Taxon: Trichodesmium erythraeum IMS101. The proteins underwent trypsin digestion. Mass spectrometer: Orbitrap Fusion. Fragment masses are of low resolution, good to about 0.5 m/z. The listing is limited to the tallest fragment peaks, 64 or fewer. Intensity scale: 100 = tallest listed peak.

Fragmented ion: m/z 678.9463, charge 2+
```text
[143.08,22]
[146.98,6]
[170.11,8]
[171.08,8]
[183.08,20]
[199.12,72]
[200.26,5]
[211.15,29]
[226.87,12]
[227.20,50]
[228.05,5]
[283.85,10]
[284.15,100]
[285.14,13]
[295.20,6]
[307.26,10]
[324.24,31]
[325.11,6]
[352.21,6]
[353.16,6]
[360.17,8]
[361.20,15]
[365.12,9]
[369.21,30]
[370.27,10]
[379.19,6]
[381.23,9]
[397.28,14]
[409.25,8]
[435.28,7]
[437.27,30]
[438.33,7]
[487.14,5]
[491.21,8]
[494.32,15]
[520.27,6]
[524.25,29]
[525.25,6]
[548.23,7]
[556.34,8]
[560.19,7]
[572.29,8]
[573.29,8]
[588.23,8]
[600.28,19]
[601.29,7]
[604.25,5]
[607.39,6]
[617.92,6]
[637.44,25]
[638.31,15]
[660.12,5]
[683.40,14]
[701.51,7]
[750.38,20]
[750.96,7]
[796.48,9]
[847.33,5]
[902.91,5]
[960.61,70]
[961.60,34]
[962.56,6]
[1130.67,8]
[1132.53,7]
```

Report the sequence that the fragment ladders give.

Converting the precursor at m/z 678.9463 (2+) to neutral mass gives 1355.878 Da.

y series from the C-terminal end, starting value H2O + H+ (19.018):
y1 146.98: +127.96 = K/Q
y3 361.20: +214.22 = possibly D + V, or L/I + T (order not shown)
y4 524.25: +163.05 = Y
y5 637.44: +113.19 = L/I
y6 750.38: +112.94 = L/I
y8 960.61: +210.23 = possibly L/I + P (order not shown)
y10 1130.67: +170.06 = possibly A + V, or G + L/I (order not shown)
Gap between the last y ion and the whole peptide (MH+): 226.22 = possibly E + P, or L/I + L/I (order not shown)

b series, N-terminal end first, starting from the mass of a proton (1.007):
b2 227.20: +226.19 = possibly E + P, or L/I + L/I (order not shown)
b3 284.15: +56.95 = G
b4 397.28: +113.13 = L/I
b5 494.32: +97.04 = P
b6 607.39: +113.07 = L/I

Together the steps give {226.19}GLPLLLY{214.22}(K/Q), with each open stretch written as its mass. L is written for L/I.

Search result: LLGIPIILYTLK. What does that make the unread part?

- LL: calculated 226.168, observed 226.19
- TL: calculated 214.132, observed 214.22
Its calculated mass is 1355.879 Da, and the precursor gives 1355.878.

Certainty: firm
Marked peaks: 146.98 -> y1; 361.20 -> y3; 524.25 -> y4; 637.44 -> y5; 750.38 -> y6; 960.61 -> y8; 1130.67 -> y10; 227.20 -> b2; 284.15 -> b3; 397.28 -> b4; 494.32 -> b5; 607.39 -> b6; 379.19 -> b4-H2O; 199.12 -> a2; 369.21 -> a4; 525.25 -> y4 isotope; 961.60 -> y8 isotope